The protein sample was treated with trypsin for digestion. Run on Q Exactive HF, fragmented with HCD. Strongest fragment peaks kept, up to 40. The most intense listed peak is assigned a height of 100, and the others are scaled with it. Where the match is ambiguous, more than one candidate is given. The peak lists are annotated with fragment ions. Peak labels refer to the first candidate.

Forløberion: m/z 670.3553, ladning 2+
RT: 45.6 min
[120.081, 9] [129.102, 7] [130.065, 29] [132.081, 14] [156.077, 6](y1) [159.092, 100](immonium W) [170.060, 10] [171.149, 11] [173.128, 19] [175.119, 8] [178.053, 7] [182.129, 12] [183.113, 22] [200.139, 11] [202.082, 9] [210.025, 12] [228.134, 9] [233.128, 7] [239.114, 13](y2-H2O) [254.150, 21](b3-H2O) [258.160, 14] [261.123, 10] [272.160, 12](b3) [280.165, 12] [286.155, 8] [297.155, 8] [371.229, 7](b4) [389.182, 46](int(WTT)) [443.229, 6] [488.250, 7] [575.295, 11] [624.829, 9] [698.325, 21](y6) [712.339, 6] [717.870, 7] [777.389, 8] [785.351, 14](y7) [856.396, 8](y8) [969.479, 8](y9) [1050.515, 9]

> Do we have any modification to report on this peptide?
No reportable modification.

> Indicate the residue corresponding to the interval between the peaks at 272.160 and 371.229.
Gap: 99.069 | Match: valine (V) | Residue mass: 99.068

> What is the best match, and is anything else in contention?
{"GTIVLASPGWTTH": "very strong, 99%"}